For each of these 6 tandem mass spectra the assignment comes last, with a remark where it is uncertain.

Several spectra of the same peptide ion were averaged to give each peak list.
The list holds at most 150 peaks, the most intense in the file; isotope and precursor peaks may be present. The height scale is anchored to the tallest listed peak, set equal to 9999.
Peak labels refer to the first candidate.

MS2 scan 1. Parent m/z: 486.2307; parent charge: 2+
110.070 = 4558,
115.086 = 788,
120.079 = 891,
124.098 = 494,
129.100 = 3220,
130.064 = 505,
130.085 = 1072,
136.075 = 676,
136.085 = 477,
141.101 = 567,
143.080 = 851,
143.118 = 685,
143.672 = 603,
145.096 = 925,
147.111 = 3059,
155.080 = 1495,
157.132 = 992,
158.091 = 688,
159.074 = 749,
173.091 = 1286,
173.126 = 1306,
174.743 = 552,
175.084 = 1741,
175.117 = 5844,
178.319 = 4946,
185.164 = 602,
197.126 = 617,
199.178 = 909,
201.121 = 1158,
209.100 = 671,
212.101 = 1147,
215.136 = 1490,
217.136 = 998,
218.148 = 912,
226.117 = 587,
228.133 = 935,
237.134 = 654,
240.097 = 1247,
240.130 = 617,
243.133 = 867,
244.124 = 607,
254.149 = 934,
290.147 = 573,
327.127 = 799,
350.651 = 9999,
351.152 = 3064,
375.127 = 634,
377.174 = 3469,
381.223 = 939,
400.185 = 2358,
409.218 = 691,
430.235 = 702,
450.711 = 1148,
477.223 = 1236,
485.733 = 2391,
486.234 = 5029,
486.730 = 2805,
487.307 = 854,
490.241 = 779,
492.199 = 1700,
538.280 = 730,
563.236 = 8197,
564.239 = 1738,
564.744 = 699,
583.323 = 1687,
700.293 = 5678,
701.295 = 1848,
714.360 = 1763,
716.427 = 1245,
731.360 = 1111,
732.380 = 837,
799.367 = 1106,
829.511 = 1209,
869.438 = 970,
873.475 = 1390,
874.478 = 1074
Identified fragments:
110.070 imm. H
145.096 a2
155.080 b2-H2O
158.091 y1-NH3
173.091 b2
173.126 internal TV-CO
175.117 y1
201.121 internal TV
209.100 internal HA
237.134 internal VH
254.149 b3-H2O
290.147 y2
350.651 y6^2
351.152 y6^2 iso1
377.174 y3
381.223 a4
400.185 y7^2
409.218 b4
450.711 y8^2
477.223 precursor-H2O^2
486.234 precursor^2
486.730 precursor^2 iso1
492.199 y4
563.236 y5
564.239 y5 iso1
700.293 y6
701.295 y6 iso1
799.367 y7
Proposed peptide: ATVHADSDR
Match probability: 0.99
Could also be: none
PTMs: none | Calculated mass: 970.4468 Da

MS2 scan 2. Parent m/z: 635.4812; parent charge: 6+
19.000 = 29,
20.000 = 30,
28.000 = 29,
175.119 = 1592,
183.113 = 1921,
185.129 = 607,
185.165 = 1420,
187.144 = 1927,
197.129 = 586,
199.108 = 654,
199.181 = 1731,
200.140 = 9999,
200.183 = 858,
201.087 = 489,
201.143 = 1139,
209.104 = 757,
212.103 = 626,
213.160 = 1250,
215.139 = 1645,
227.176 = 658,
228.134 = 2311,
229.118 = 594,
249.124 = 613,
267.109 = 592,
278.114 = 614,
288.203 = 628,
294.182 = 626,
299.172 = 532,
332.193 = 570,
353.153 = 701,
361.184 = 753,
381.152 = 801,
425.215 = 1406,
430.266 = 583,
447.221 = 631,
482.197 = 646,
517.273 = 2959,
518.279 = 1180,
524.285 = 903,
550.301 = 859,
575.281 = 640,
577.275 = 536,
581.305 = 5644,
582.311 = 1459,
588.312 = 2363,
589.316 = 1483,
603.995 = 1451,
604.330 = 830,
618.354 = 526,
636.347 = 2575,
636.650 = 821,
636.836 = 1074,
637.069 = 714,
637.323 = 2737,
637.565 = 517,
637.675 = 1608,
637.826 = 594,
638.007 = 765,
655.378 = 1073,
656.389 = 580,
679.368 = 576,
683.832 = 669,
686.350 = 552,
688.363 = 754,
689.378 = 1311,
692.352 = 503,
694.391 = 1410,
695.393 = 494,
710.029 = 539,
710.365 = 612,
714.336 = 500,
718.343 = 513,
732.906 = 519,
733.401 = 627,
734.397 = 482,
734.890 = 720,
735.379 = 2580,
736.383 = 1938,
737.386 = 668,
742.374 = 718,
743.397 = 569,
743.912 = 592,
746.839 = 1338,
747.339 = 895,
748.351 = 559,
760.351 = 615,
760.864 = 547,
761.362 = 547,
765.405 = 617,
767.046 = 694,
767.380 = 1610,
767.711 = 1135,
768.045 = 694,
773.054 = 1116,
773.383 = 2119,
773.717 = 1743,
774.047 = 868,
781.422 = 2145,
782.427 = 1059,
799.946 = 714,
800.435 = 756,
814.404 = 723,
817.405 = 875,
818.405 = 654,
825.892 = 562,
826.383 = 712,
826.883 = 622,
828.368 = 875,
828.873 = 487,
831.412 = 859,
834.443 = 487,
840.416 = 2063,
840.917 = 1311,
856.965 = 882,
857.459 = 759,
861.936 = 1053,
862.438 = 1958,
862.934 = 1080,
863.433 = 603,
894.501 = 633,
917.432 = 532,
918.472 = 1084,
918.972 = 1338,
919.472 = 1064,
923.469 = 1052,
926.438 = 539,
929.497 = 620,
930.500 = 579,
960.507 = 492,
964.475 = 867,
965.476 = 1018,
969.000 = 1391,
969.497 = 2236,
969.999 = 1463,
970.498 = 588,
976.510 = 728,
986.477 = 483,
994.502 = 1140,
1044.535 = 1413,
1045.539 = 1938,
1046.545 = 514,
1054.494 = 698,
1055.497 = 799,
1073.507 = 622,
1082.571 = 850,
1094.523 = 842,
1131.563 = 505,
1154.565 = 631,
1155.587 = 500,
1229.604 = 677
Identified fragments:
175.119 y1
381.152 internal GDAH
425.215 y3
524.285 y4
575.281 b9^2
581.305 y5
582.311 y5 iso1
692.352 y19^3
694.391 y6
695.393 y6 iso1
773.383 y22^3
773.717 y22^3 iso1
774.047 y22^3 iso2
781.422 y7
782.427 y7 iso1
834.443 a7
862.438 b7
863.433 b7 iso1
894.501 y8
918.972 y17^2
919.472 y17^2 iso1
969.497 y18^2
969.999 y18^2 iso1
970.498 y18^2 iso2
986.477 b17^2
1082.571 y10
1131.563 b9-H2O
Proposed peptide: ATRLEYQWTNNIGDAHTIGTRPDN[Deamidated]GMLSLGVSYR
Match probability: 0.35
Could also be: ATRLEYQWTNN[Deamidated]IGDAHTIGTRPDNGMLSLGVSYR - 0.30; ATRLEYQWTN[Deamidated]NIGDAHTIGTRPDNGMLSLGVSYR - 0.25

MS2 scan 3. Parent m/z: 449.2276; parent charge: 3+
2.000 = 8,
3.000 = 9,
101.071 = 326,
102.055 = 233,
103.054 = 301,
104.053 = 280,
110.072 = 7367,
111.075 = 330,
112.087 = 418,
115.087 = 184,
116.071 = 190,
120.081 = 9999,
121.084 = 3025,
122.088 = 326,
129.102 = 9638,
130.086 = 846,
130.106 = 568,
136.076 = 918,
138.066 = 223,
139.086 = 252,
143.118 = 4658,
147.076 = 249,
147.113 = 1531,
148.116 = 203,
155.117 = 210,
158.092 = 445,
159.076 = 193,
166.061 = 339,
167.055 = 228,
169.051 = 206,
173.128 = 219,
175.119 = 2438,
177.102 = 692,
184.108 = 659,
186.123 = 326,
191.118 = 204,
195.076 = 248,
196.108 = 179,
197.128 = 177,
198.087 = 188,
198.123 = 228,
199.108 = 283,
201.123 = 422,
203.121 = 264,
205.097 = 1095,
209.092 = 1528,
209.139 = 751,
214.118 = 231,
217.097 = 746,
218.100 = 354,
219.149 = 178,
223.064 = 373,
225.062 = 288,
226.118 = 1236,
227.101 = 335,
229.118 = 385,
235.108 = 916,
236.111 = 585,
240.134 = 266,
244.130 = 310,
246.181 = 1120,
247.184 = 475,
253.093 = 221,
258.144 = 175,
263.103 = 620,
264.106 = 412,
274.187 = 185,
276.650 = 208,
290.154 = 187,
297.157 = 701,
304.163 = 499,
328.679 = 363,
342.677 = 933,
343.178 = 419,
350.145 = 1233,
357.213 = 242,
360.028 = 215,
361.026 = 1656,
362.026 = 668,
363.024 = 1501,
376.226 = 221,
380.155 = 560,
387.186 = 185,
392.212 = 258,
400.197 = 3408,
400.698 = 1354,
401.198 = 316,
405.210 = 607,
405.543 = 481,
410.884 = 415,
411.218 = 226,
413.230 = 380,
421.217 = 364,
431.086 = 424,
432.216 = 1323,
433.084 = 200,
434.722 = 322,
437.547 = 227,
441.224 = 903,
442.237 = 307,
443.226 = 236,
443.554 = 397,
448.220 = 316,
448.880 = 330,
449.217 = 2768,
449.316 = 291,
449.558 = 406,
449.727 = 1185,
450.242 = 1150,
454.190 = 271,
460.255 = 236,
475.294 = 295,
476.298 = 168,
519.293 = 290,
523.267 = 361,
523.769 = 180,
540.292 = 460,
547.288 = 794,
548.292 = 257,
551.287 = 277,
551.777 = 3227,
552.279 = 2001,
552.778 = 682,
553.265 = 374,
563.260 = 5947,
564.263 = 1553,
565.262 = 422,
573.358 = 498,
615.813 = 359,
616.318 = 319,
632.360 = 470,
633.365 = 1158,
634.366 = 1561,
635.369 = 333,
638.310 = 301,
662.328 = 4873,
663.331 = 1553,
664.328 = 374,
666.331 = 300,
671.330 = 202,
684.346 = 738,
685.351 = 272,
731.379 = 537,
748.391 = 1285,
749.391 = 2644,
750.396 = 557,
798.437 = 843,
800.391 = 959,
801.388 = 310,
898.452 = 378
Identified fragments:
101.071 imm. Q
102.055 imm. E
104.053 imm. M
110.072 imm. H
111.075 imm. H iso1
112.087 imm. R-NH3
120.081 imm. F
158.092 y1-NH3
175.119 y1
177.102 internal GF-CO
186.123 internal KG
205.097 internal GF
226.118 b2-H2O
227.101 b2-NH3
244.130 b2
304.163 y2
342.677 b6^2
343.178 b6^2 iso1
392.212 b7^2
400.197 y6^2
400.698 y6^2 iso1
401.198 y6^2 iso2
410.884 y10^3
411.218 y10^3 iso1
432.216 y3
441.224 y7-NH3^2
443.226 precursor-H2O^3
443.554 precursor-NH3^3
519.293 a5
523.267 y8^2
523.769 y8^2 iso1
547.288 b5
548.292 b5 iso1
551.777 y9^2
552.279 y9^2 iso1
552.778 y9^2 iso2
563.260 y4
564.263 y4 iso1
565.262 y4 iso2
662.328 y5
663.331 y5 iso1
664.328 y5 iso2
666.331 b6-H2O
684.346 b6
685.351 b6 iso1
898.452 y7
Proposed peptide: DKGFVHVMQER
Match probability: 0.99
Could also be: none
PTMs: none | Calculated mass: 1344.6609 Da

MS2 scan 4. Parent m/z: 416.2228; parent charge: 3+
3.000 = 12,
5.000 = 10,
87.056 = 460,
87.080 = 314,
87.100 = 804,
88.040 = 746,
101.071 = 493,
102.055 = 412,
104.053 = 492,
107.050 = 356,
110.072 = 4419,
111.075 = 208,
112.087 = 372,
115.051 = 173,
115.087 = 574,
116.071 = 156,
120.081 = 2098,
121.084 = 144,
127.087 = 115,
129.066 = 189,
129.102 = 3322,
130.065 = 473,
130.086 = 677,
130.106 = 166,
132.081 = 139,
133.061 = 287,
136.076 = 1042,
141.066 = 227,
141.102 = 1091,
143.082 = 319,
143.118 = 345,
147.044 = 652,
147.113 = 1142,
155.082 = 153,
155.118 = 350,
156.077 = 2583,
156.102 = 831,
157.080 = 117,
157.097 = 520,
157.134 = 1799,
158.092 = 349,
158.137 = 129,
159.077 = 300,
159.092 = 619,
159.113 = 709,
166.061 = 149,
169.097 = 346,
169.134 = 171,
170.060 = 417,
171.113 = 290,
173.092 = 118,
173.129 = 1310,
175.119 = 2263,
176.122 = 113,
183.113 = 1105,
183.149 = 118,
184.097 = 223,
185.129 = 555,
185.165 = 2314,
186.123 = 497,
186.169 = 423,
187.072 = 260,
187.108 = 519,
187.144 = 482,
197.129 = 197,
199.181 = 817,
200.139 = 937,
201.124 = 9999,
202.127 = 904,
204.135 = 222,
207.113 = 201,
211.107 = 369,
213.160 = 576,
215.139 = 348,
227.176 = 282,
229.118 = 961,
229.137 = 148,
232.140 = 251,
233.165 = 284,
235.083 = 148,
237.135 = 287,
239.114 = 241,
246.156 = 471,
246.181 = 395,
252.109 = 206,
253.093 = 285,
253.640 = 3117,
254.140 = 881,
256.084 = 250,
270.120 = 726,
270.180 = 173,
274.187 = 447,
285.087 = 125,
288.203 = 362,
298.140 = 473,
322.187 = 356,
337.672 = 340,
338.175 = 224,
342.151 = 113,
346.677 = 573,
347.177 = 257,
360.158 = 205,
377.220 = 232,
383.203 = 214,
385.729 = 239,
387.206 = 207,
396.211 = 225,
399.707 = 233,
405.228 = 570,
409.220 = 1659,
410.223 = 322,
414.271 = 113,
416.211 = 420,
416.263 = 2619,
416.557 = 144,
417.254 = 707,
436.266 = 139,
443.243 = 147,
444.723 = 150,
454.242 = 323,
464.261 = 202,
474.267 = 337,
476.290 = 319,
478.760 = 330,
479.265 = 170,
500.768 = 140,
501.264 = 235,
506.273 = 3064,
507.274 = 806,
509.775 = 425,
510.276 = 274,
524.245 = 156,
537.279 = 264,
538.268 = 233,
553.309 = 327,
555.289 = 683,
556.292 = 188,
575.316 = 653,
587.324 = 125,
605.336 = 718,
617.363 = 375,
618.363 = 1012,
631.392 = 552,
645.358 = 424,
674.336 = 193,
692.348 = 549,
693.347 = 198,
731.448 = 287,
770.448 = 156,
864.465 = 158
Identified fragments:
87.056 imm. N
88.040 a1
110.072 imm. H
111.075 imm. H iso1
156.077 y1
157.080 y1 iso1
201.124 a2
202.127 a2 iso1
211.107 b2-H2O
229.118 b2
252.109 y2-H2O
253.093 y2-NH3
270.120 y2
383.203 y3
387.206 y7-H2O^2
396.211 y7^2
409.220 internal VHTA
410.223 internal VHTA iso1
444.723 y8-NH3^2
454.242 y4
464.261 internal LNVH
500.768 y9-H2O^2
501.264 y9-NH3^2
509.775 y9^2
510.276 y9^2 iso1
537.279 y5-H2O
555.289 y5
556.292 y5 iso1
864.465 b8
Proposed peptide: DILNVHTAINH
Match probability: 0.99
Could also be: none
PTMs: none | Calculated mass: 1245.6466 Da

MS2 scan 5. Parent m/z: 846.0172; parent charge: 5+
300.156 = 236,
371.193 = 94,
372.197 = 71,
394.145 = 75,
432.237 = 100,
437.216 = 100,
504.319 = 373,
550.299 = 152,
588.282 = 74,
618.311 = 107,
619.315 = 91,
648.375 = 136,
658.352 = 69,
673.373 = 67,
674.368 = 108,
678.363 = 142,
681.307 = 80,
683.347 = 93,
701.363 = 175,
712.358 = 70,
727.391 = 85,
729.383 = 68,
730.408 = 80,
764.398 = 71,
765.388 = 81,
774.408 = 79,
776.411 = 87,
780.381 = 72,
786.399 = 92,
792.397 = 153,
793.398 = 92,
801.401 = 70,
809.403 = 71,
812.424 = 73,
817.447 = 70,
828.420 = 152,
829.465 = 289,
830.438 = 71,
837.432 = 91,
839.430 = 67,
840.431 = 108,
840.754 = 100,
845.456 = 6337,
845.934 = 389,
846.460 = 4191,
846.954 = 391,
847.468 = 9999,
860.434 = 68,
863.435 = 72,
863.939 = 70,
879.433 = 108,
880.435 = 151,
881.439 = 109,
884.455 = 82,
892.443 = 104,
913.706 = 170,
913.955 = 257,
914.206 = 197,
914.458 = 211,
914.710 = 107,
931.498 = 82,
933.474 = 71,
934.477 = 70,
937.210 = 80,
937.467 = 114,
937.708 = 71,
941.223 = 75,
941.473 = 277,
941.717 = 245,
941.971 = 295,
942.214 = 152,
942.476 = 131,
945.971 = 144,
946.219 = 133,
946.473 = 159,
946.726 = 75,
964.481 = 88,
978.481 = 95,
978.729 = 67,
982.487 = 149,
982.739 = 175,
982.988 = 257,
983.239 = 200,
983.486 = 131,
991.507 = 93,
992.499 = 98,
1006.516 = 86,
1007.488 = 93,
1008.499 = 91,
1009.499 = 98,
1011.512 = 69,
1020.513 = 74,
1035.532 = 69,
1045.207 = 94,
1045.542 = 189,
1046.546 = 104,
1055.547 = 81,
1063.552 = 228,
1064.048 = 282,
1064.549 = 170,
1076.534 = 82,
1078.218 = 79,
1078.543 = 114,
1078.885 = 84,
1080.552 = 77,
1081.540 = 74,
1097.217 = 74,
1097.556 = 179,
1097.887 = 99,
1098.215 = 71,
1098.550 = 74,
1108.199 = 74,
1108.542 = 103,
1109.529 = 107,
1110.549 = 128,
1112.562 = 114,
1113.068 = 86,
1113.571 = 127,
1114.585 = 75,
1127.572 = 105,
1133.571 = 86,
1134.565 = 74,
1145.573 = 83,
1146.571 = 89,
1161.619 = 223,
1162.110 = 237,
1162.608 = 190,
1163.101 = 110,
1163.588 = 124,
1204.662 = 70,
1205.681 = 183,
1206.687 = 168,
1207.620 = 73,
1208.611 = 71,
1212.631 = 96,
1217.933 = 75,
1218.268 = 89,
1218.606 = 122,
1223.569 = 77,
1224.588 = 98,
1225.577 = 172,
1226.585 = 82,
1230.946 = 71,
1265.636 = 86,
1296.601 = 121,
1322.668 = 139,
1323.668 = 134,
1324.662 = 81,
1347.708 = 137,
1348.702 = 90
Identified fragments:
300.156 b3
658.352 y11^2
776.411 y13^2
840.431 y22^3
840.754 y22^3 iso1
884.455 y15^2
892.443 b24^3
941.473 y16^2
941.971 y16^2 iso1
942.476 y16^2 iso2
982.487 y17-NH3^2
982.988 y17-NH3^2 iso1
983.486 y17-NH3^2 iso2
1009.499 b27^3
1055.547 y18^2
1076.534 b10-H2O
1112.562 y19^2
1113.068 y19^2 iso1
1113.571 y19^2 iso2
1217.933 y32^3
1218.268 y32^3 iso1
1218.606 y32^3 iso2
Proposed peptide: DALFQSDAFVNKLEEGHTNEVNSEVHDALLQVVDMRR
Match probability: 0.90
Could also be: none
PTMs: none | Calculated mass: 4225.0498 Da

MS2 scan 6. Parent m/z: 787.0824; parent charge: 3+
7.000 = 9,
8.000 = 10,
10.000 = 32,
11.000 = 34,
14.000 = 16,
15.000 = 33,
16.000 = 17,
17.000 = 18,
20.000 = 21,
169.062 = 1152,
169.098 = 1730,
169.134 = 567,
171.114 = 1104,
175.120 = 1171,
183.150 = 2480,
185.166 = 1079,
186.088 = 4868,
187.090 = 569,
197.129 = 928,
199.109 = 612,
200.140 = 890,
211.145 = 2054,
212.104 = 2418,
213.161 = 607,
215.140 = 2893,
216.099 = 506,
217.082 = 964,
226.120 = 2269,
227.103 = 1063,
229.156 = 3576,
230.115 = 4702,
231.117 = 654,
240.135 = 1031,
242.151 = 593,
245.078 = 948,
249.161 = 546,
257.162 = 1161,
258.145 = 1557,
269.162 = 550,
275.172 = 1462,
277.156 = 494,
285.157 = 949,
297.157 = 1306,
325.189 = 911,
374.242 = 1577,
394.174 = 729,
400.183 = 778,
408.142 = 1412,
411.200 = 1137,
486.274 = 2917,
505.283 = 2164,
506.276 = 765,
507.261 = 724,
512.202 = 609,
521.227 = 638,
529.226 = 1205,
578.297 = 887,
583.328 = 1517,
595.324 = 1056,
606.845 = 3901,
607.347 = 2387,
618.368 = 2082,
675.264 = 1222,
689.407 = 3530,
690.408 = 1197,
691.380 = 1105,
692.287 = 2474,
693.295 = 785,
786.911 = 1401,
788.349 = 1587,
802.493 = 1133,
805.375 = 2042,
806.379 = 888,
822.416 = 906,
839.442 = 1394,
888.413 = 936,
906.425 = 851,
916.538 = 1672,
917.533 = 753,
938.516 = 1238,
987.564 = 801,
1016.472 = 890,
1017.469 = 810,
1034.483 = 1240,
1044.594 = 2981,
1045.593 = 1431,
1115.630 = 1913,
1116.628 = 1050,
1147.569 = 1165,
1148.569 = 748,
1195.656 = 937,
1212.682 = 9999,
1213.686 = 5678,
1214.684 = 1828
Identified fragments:
169.062 b2-NH3
169.098 internal PA
183.150 internal LP-CO
186.088 b2
187.090 b2 iso1
197.129 internal IT-H2O
211.145 internal LP
212.104 internal TQ-H2O
215.140 internal IT
217.082 internal DE-CO
226.120 internal PAG
230.115 internal TQ
231.117 internal MV
242.151 internal QL
245.078 internal DE
249.161 internal YI-CO
257.162 a3
258.145 y2-NH3
275.172 y2
277.156 internal YI
285.157 b3
297.157 internal PAGA
374.242 y3
400.183 b4
408.142 internal DEY
411.200 internal PAGAN
505.283 y4
512.202 b5-NH3
521.227 internal DEYI
529.226 b5
606.845 y12^2
607.347 y12^2 iso1
618.368 y5
675.264 b6-NH3
689.407 y6
690.408 y6 iso1
692.287 b6
693.295 b6 iso1
802.493 y7
805.375 b7
806.379 b7 iso1
888.413 b8-H2O
906.425 b8
916.538 y8
917.533 y8 iso1
987.564 y9
1016.472 b9-H2O
1017.469 b9-H2O iso1
1034.483 b9
1044.594 y10
1045.593 y10 iso1
1115.630 y11
1116.628 y11 iso1
1147.569 b10
1148.569 b10 iso1
1195.656 y12-NH3
1212.682 y12
1213.686 y12 iso1
1214.684 y12 iso2
Proposed peptide: ANVDEYITQLPAGANLALMVQK
Match probability: 0.99
Could also be: none
PTMs: none | Calculated mass: 2358.2253 Da

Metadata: The specimen is from Escherichia coli. Acquired with HCD fragmentation.